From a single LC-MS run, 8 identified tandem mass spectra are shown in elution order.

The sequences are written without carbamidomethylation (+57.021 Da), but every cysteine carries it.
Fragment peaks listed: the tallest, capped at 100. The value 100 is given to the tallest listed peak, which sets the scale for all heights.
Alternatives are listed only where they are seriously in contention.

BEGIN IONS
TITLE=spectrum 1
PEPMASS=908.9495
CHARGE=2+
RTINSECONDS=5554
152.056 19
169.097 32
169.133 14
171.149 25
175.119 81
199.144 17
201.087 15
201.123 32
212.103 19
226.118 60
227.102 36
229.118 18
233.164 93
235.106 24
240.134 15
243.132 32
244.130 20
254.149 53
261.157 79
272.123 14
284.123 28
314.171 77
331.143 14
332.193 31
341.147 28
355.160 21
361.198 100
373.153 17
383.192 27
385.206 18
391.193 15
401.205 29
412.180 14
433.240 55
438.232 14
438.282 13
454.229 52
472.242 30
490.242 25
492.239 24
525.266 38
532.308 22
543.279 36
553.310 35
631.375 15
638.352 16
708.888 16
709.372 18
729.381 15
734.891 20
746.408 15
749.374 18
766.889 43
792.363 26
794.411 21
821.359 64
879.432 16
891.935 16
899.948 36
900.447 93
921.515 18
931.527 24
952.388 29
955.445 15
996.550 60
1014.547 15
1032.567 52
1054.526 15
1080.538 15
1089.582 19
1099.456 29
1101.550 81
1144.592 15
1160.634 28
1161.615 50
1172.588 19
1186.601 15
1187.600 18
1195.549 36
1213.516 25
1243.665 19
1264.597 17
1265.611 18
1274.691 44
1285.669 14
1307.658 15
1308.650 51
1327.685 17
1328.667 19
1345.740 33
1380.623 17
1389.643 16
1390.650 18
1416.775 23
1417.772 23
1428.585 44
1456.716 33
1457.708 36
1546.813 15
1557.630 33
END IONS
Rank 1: APIRDSLKDMAEEWR (confidence 99%)
Formula: C78H125N23O25S
Share of listed intensity explained: 22%
Marked peaks: 361.198 = y2 | 900.447 = p-NH3++ | 175.119 = y1 | 821.359 = y6 | 996.550 = b9 | 1457.708 = b13 iso1 | 899.948 = p-H2O++ | 553.310 = b5 | 1456.716 = b13 | 169.097 = b2 | 490.242 = y3 | 1265.611 = y10 iso1 | 1264.597 = y10 | 438.282 = b4
Apparently also in the isolation window: ASIEAALETGKDVVTANK (2+, m/z 908.99): 261.157 = y2 | 332.193 = y3 | 401.205 = b4 | 433.240 = y4 | 472.242 = b5 | 532.308 = y5 | 543.279 = b6 | 631.375 = y6 | 746.408 = y7 | 1032.567 = y10 | 1161.615 = y11 | 1186.601 = b12 | 1274.691 = y12 | 1285.669 = b13 | 1345.740 = y13 | 1416.775 = y14

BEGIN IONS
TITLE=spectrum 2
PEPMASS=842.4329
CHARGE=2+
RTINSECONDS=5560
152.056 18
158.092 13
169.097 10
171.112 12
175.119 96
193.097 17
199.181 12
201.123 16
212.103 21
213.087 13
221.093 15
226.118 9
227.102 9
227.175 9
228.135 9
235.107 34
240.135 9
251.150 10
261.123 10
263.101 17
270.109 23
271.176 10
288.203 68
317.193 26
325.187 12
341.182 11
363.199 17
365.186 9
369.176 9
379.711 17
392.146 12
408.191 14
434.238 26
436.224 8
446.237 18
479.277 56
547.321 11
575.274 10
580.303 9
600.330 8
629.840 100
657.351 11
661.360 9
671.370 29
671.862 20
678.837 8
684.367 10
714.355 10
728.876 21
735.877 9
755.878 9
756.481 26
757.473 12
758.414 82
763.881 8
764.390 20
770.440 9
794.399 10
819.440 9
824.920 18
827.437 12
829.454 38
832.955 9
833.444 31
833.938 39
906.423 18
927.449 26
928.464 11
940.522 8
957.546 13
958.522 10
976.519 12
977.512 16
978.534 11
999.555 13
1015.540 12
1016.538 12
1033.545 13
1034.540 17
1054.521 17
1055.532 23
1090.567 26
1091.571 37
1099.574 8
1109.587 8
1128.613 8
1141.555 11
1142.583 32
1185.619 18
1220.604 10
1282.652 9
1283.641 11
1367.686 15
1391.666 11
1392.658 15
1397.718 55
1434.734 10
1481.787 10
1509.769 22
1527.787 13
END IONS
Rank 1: GVGPDVSDILREEAAR (confidence 99%)
Formula: C70H118N22O26
Share of listed intensity explained: 37%
Marked peaks: 629.840 = y11++ | 175.119 = y1 | 479.277 = y8++ | 833.938 = p-NH3++ | 1091.571 = b11-H2O | 1142.583 = y10-NH3 | 833.444 = p-H2O++ | 317.193 = y3 | 1055.532 = y9-NH3 | 270.109 = int. GPD | 1509.769 = b15 | 764.390 = y14++ | 446.237 = y4 | 1367.686 = b13 | 408.191 = b5-H2O | 957.546 = y8 | 158.092 = y1-NH3 | 1527.787 = y14 | 827.437 = y7-NH3 | 714.355 = y6-NH3 | 575.274 = y5 | 1220.604 = b12-H2O | 755.878 = y14-NH3++ | 735.877 = y13++ | 369.176 = int. VGPD | 580.303 = y10++ | 1109.587 = b11 | 940.522 = y8-NH3 | 678.837 = y12-NH3++
Apparently also in the isolation window: LLDRGEAGDNIGALLR (2+, m/z 841.96): 227.175 = b2 | 288.203 = y2 | 684.367 = b6 | 927.449 = b9 | 999.555 = y10 | 1185.619 = y12

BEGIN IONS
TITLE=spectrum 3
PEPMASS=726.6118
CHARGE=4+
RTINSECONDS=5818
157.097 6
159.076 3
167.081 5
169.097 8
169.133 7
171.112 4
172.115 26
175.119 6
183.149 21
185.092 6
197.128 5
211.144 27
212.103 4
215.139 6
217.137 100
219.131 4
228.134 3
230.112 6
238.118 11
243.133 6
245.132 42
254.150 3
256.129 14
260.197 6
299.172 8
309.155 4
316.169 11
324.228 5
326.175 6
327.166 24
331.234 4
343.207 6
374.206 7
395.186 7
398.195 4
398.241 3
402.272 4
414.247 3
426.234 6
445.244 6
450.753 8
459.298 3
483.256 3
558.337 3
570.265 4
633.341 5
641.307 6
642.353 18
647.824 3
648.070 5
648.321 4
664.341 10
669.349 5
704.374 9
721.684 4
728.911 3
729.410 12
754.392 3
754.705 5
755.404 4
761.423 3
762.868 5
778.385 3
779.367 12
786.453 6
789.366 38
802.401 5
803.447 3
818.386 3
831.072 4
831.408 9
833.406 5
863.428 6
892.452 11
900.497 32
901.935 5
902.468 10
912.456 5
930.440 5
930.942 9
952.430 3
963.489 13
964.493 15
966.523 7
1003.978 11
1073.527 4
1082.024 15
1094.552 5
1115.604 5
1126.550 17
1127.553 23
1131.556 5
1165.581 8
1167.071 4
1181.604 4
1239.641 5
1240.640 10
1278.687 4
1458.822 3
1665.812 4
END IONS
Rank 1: MIAPSAAVGVFGHGYTYSGHPVACAAALK (confidence 99%)
Formula: C131H199N35O36S2
Share of listed intensity explained: 46%
Marked peaks: 217.137 = a2 | 245.132 = b2 | 900.497 = y9 | 327.166 = int. APSA | 1082.024 = y21++ | 256.129 = int. APS | 316.169 = b3 | 238.118 = int. APS-H2O | 1003.978 = y19++ | 704.374 = y7 | 930.942 = y18++ iso1 | 831.408 = y25+++ iso1 | 299.172 = int. AAVG | 450.753 = y9++ | 426.234 = int. PSAAV | 863.428 = y26+++ | 260.197 = y2 | 230.112 = int. SAA | 833.406 = y16++ | 930.440 = y18++ | 633.341 = y6 | 1131.556 = y22++ | 901.935 = y17++ | 648.070 = y26++++ iso1 | 754.705 = y22+++ | 331.234 = y3 | 212.103 = int. SAA-H2O | 721.684 = y21+++ | 402.272 = y4 | 648.321 = y26++++ iso2 | 1181.604 = y12 | 831.072 = y25+++ | 1167.071 = y23++ | 1665.812 = y16 | 778.385 = y23+++ | 228.134 = int. AVG | 803.447 = y8 | 647.824 = y26++++ | 483.256 = int. PSAAVG
Apparently also in the isolation window: SFPTHAASLPVGLIPNCAATR (3+, m/z 727.38): 175.119 = y1 | 570.265 = b5 | 641.307 = b6 | 789.366 = y7 | 912.456 = b9 | 1278.687 = b13

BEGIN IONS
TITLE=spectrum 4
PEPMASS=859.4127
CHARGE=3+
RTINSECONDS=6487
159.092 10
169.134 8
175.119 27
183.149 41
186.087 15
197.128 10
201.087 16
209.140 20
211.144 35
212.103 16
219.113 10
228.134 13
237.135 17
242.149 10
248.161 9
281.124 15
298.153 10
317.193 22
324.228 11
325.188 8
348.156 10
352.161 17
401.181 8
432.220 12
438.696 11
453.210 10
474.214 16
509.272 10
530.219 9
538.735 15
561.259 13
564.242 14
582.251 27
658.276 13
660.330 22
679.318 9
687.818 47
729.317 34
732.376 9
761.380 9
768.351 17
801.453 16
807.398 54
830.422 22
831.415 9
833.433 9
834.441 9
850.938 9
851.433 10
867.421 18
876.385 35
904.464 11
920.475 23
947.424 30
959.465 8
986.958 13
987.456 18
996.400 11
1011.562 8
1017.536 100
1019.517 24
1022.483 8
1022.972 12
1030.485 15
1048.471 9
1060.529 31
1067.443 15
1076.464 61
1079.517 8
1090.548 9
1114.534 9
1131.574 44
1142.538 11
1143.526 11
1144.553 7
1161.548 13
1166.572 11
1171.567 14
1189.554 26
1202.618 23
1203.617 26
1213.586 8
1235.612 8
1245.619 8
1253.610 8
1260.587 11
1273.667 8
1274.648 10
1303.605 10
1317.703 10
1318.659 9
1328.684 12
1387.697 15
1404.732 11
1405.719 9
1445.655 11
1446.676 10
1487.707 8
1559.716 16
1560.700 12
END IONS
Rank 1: REDEQAFAELNAANPIFVEDAAR (confidence 90%)
Formula: C111H170N32O39
Share of listed intensity explained: 57%
Marked peaks: 1017.536 = y9 | 1076.464 = b9 | 807.398 = y7 | 687.818 = b12++ | 1131.574 = y10 | 183.149 = int. PI-CO | 876.385 = b7 | 211.144 = int. PI | 729.317 = b6 | 947.424 = b8 | 175.119 = y1 | 1203.617 = y11 iso1 | 1189.554 = b10 | 920.475 = y8 | 1202.618 = y11 | 660.330 = y6 | 317.193 = y3 | 201.087 = int. AE | 1559.716 = b14 | 212.103 = int. NP | 474.214 = b8++ | 538.735 = b9++ | 1387.697 = y13 | 186.087 = int. NA | 658.276 = b5 | 228.134 = int. LN | 1161.548 = a10 | 561.259 = y5 | 432.220 = y4 | 1445.655 = b13 | 438.696 = b7++ | 851.433 = y16++ iso1 | 509.272 = y9++ | 219.113 = int. AF | 348.156 = int. FAE | 1303.605 = b11 | 530.219 = b4 | 850.938 = y16++ | 1048.471 = a9 | 401.181 = b3 | 1273.667 = y12 | 325.188 = int. NPI
Apparently also in the isolation window: HVDSTLDVYMVKEPEWTDALTK (3+, m/z 859.75): 237.135 = b2 | 248.161 = y2 | 352.161 = b3 | 768.351 = b7 | 834.441 = y7 | 867.421 = b8 | 1030.485 = b9 | 1060.529 = y9 | 1260.587 = b11

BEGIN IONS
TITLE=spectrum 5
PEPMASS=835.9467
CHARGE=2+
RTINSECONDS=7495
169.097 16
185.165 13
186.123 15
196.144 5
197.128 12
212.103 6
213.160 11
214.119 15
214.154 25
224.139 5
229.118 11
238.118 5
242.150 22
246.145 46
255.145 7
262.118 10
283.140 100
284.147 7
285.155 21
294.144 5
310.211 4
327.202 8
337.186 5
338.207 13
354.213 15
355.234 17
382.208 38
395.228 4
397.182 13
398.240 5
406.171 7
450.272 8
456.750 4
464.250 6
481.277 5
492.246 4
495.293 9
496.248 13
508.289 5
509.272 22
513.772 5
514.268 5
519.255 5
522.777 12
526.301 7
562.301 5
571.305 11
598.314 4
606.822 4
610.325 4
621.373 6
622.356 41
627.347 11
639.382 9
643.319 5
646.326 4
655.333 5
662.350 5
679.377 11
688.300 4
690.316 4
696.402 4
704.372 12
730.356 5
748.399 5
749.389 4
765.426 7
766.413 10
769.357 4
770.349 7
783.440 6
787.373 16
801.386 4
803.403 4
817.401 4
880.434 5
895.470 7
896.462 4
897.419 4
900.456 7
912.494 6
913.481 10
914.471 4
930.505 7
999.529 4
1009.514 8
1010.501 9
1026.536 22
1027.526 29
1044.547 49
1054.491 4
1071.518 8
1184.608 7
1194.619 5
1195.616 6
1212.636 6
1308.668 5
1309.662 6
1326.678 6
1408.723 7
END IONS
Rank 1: QLLGNLGSFNPANVIN (confidence 99%)
Formula: C74H119N21O23
Share of listed intensity explained: 70%
Marked peaks: 283.140 = int. NPA | 1044.547 = b10 | 246.145 = y2 | 622.356 = b6-NH3 | 382.208 = int. PANV | 1027.526 = b10-NH3 | 214.154 = a2 | 509.272 = b5-NH3 | 1026.536 = b10-H2O | 242.150 = b2 | 285.155 = int. LGN | 355.234 = b3 | 169.097 = int. PA | 214.119 = int. NV | 186.123 = int. NV-CO | 185.165 = int. VI-CO | 338.207 = b3-NH3 | 397.182 = int. NPAN | 679.377 = b7-NH3 | 213.160 = int. VI | 627.347 = y6 | 229.118 = y2-NH3 | 262.118 = int. FN | 766.413 = b8-NH3 | 913.481 = b9-NH3 | 639.382 = b6 | 495.293 = int. PANVI | 327.202 = y3-H2O | 1408.723 = b14-NH3 | 765.426 = b8-H2O | 526.301 = b5 | 406.171 = int. GSFN | 930.505 = b9 | 1326.678 = b13 | 1195.616 = b12-NH3 | 1309.662 = b13-NH3 | 621.373 = b6-H2O | 912.494 = b9-H2O | 1212.636 = b12 | 783.440 = b8 | 212.103 = int. NP | 224.139 = b2-H2O | 1194.619 = b12-H2O | 398.240 = int. LLGN | 508.289 = b5-H2O | 1308.668 = b13-H2O | 395.228 = b4-NH3 | 610.325 = y6-NH3 | 696.402 = b7

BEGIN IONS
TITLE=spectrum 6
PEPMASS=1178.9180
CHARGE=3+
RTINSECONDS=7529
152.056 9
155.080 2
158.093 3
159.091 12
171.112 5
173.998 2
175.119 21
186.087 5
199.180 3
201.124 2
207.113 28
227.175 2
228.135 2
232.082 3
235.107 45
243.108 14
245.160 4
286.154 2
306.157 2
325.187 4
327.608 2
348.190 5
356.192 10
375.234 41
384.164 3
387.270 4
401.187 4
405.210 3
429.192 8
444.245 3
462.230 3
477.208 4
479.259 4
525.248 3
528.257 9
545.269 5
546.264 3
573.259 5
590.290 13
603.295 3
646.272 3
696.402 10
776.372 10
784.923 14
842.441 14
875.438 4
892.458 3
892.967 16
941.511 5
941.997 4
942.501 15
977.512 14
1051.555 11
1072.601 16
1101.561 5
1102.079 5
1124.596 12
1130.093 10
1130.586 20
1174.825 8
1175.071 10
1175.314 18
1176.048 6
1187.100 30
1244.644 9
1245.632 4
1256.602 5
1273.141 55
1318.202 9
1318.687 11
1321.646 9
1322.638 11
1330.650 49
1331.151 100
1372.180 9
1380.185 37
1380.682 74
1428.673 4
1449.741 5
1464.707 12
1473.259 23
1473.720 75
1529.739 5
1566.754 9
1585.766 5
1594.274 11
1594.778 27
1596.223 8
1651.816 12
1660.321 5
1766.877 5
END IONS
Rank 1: AYIGGQWVDGDNGTFAVTNPARGDVIAEVADLSR (confidence 99%)
Formula: C154H236N44O52
Share of listed intensity explained: 65%
Marked peaks: 1331.151 = y26++ iso1 | 1380.682 = y27++ iso1 | 1273.141 = y25++ | 1330.650 = y26++ | 235.107 = b2 | 375.234 = y3 | 1380.185 = y27++ | 1187.100 = y23++ | 207.113 = a2 | 1594.778 = y31++ iso1 | 175.119 = y1 | 1130.586 = y22++ iso1 | 1072.601 = y10 | 243.108 = int. GGQ | 784.923 = y15++ | 977.512 = y19++ | 842.441 = y8-H2O | 590.290 = b6 | 1464.707 = y28-NH3++ | 159.091 = imm W | 1594.274 = y31++ | 776.372 = b7 | 1130.093 = y22++ | 356.192 = int. IGGQ | 1321.646 = y26-H2O++ | 1244.644 = y12 | 171.112 = int. IG | 348.190 = b3 | 1766.877 = y17-NH3 | 573.259 = b6-NH3 | 186.087 = int. GQ | 1585.766 = y31-NH3++ | 1101.561 = y21++ | 941.997 = y18++ | 875.438 = b8 | 892.458 = y17++ | 462.230 = b5 | 405.210 = b4 | 158.093 = y1-NH3 | 201.124 = int. VT | 286.154 = int. WV | 228.135 = int. IGG

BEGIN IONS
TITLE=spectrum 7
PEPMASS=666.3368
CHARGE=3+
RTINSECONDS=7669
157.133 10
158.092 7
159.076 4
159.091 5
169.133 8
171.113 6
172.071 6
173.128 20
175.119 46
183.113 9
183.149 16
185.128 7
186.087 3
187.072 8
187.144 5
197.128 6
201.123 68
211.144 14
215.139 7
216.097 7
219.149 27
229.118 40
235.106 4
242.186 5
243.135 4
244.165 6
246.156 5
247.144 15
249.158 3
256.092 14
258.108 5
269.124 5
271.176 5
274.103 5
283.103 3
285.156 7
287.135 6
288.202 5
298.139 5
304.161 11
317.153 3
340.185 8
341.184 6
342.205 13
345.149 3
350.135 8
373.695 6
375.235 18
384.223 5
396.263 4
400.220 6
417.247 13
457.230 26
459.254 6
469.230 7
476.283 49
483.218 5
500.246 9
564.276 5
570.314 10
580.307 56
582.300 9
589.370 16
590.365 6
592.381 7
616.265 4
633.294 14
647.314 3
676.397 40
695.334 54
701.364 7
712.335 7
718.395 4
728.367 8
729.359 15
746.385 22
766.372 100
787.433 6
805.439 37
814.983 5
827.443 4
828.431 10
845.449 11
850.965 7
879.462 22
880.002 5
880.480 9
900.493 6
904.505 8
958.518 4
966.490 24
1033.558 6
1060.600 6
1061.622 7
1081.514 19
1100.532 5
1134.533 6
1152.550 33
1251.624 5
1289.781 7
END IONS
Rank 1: VFSQGNLVADSLADYLER (confidence 99%)
Formula: C88H137N23O30
Share of listed intensity explained: 59%
Marked peaks: 766.372 = y6 | 201.123 = int. SL | 580.307 = y4 | 695.334 = y5 | 175.119 = y1 | 1152.550 = y10 | 219.149 = a2 | 966.490 = y8 | 879.462 = y7 | 746.385 = b7 | 173.128 = int. SL-CO | 1081.514 = y9 | 247.144 = b2 | 729.359 = b7-NH3 | 633.294 = b6 | 256.092 = int. ADS-H2O | 417.247 = y3 | 845.449 = b8 | 304.161 = y2 | 157.133 = int. LA-CO | 828.431 = b8-NH3 | 183.113 = int. SL-H2O | 728.367 = b7-H2O | 187.072 = int. AD | 350.135 = int. ADY | 215.139 = int. LE-CO | 216.097 = int. SQ | 285.156 = int. GNL | 158.092 = y1-NH3 | 185.128 = int. LA | 287.135 = y2-NH3 | 171.113 = int. VA | 172.071 = int. GN | 1134.533 = y10-H2O | 400.220 = y3-NH3 | 274.103 = int. ADS | 384.223 = int. GNLV | 1251.624 = y11 | 1100.532 = b11-H2O | 159.076 = int. AD-CO | 235.106 = int. FS | 827.443 = b8-H2O | 243.135 = int. LE | 616.265 = b6-NH3 | 186.087 = int. QG
Apparently also in the isolation window: DLLDIKPLGKPVPIEEVESITSIR (4+, m/z 666.13): 229.118 = b2 | 288.202 = y2 | 342.205 = b3 | 375.235 = y3 | 457.230 = b4 | 476.283 = y4 | 570.314 = b5 | 589.370 = y5 | 676.397 = y6 | 805.439 = y7 | 904.505 = y8 | 1033.558 = y9 | 1289.781 = b12

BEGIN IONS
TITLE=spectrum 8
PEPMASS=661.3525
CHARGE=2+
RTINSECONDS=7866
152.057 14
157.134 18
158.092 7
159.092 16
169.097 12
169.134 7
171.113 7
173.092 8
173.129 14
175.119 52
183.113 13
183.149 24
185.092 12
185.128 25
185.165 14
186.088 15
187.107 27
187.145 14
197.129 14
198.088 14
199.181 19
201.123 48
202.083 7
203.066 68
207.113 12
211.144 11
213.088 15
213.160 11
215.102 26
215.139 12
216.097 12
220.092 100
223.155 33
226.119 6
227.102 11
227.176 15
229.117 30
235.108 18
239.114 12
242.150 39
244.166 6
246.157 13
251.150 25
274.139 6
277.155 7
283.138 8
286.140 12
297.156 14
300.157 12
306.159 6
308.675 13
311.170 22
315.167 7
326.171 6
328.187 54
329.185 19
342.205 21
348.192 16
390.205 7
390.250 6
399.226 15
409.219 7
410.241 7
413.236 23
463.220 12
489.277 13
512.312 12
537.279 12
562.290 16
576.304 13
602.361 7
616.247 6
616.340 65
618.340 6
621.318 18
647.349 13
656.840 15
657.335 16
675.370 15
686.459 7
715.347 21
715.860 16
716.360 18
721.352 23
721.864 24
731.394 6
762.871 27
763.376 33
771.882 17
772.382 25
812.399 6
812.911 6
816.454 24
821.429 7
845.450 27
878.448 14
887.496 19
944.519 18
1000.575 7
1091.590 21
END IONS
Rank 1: VDLIAYLQSVSN (confidence 90%)
Formula: C59H96N14O20
Share of listed intensity explained: 17%
Marked peaks: 220.092 = y2 | 203.066 = y2-NH3 | 328.187 = b3 | 187.107 = a2 | 215.102 = b2 | 675.370 = b6 | 512.312 = b5 | 202.083 = y2-H2O

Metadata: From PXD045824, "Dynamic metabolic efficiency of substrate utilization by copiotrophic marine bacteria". Species in the dataset: Alteromonas macleodii and Ruegeria pomeroyi DSS-3. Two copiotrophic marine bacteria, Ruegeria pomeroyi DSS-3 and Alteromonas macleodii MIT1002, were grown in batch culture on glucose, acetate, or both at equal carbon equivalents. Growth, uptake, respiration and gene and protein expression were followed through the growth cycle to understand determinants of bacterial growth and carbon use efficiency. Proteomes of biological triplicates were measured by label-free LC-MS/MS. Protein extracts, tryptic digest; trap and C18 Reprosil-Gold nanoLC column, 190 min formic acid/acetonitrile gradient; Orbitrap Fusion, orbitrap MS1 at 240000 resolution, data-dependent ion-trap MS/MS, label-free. Sample details: strain: DSS-3; material: cells; medium: glucose + acetate. Enzyme used for proteolysis: trypsin. Mass spectrometer: Orbitrap Fusion.